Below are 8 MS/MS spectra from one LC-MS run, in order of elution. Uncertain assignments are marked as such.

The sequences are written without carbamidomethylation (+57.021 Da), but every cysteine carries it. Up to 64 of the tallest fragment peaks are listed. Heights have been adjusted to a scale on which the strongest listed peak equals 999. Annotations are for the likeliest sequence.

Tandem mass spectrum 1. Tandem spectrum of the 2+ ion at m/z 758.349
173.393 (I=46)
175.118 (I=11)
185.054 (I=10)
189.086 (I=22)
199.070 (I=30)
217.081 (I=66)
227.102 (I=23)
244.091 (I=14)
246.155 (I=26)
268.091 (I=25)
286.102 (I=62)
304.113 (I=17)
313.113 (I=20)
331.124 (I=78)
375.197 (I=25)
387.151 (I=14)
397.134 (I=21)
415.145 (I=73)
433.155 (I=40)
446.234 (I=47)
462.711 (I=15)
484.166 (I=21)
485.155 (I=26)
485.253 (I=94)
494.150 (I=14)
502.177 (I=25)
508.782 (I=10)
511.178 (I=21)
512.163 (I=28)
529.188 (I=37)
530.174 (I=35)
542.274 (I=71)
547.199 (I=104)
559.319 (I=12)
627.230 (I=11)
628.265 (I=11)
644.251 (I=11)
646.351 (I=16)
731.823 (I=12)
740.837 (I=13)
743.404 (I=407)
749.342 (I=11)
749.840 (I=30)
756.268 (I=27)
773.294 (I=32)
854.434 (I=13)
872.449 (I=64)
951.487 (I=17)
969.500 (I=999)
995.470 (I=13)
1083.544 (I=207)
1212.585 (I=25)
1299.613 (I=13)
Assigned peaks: none made
Match: none found

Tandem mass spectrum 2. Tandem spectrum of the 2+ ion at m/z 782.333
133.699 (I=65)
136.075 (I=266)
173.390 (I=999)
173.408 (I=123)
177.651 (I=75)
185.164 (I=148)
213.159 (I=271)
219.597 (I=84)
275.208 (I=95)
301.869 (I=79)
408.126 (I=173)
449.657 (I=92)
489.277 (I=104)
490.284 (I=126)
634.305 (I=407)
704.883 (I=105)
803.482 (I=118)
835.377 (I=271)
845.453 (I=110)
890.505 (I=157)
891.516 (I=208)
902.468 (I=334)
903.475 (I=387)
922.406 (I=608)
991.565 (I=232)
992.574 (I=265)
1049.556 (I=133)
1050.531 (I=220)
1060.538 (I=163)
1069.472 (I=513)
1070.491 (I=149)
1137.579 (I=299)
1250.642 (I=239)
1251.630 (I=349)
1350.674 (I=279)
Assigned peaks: {"634.305": "y6", "835.377": "y8", "922.406": "y9", "1069.472": "y10"}
Match: MDTFFSSNPGMSSR, good
Organism: Ferrimicrobium acidiphilum

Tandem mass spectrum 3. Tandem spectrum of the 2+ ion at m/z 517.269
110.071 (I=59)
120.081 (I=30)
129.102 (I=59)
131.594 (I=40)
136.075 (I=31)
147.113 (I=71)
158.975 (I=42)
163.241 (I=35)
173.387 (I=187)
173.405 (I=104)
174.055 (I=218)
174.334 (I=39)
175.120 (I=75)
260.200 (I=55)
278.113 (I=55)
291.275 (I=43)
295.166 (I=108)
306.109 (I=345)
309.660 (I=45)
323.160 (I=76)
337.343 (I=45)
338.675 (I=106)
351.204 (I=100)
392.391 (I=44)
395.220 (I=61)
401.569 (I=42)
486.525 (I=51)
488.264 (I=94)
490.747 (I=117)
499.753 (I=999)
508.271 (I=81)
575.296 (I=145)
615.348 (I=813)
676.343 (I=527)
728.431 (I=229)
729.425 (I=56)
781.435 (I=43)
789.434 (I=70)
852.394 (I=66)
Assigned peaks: none made
Match: not identified

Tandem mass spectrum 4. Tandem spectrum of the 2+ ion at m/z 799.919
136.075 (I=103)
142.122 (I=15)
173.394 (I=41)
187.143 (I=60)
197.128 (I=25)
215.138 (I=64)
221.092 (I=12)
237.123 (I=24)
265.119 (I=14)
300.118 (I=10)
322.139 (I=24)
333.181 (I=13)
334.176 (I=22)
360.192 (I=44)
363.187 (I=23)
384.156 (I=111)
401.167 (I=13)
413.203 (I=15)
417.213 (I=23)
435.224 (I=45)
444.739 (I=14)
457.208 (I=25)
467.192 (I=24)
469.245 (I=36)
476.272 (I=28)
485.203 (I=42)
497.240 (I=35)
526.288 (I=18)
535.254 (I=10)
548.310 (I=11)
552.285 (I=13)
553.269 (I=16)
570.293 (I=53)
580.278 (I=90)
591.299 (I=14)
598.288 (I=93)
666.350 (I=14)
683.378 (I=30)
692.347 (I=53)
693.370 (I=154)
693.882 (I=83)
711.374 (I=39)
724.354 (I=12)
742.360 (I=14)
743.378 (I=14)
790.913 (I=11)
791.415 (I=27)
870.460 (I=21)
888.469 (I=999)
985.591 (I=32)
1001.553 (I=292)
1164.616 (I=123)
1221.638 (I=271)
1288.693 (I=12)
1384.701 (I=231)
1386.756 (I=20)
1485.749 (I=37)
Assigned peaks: none made
Match: no peptide assigned

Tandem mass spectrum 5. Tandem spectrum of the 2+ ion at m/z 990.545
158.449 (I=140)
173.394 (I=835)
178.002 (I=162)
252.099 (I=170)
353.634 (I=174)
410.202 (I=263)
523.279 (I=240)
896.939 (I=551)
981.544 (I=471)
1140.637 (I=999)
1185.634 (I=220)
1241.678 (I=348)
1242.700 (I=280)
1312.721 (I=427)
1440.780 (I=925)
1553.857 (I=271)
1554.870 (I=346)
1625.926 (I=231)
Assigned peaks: {"1140.637": "y11", "1241.678": "y12", "1312.721": "y13", "1440.780": "y15", "1553.857": "y16", "410.202": "b4-NH3", "981.544": "precursor-H2O^2", "1554.870": "y16 M+1"}
Match: QQVALGAATPDQLAAVVATR, good
Organism: Ferrimicrobium acidiphilum

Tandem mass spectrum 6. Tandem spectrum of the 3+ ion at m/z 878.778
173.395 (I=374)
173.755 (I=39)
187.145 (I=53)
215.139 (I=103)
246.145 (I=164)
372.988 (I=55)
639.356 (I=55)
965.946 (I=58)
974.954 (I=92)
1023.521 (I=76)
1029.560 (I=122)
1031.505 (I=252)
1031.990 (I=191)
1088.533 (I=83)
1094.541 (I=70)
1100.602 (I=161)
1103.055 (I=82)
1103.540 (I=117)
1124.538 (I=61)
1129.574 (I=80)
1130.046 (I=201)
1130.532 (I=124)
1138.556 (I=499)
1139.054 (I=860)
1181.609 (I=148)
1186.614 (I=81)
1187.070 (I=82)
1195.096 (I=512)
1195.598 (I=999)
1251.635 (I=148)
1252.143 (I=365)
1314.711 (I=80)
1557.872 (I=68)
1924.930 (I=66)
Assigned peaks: none made
Match: not identified

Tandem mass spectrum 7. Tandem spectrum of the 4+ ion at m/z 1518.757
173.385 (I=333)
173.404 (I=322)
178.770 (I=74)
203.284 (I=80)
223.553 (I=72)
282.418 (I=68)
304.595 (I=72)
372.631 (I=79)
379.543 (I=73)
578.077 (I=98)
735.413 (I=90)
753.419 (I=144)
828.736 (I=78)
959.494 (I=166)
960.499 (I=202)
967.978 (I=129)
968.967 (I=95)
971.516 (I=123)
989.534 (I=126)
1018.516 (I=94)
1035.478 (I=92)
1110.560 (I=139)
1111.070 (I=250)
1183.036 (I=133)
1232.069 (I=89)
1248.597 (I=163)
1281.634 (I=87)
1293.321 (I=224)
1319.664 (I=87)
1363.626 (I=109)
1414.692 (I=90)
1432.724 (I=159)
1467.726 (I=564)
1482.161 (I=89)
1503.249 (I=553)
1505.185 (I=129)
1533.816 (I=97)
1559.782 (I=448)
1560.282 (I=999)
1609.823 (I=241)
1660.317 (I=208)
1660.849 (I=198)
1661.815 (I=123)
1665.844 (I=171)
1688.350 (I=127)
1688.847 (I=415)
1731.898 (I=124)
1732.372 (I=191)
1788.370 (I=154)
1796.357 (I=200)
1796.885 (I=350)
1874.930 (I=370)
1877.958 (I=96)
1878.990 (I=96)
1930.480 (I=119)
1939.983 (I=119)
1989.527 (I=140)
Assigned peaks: none made
Match: no confident match

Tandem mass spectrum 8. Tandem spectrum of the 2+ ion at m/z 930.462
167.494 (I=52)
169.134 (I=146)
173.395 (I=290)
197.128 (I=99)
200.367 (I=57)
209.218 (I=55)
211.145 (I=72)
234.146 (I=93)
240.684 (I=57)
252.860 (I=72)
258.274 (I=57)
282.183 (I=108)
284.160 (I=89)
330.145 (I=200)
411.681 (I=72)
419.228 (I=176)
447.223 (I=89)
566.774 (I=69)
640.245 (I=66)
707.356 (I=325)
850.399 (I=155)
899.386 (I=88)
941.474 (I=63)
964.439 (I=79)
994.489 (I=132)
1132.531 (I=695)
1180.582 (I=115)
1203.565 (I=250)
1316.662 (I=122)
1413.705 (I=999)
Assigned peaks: none made
Match: none found

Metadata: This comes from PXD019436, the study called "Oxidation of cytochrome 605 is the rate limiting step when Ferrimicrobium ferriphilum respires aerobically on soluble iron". The sample under study is from Ferrimicrobium acidiphilum DSM 19497. Conditions of this sample: run type: fraction series; strain: DSM 19497; material: cells; fraction: basic reverse phase fraction 11. The peptides come from proteins digested with trypsin. The instrument in this experiment was Orbitrap Fusion; ions were fragmented by HCD.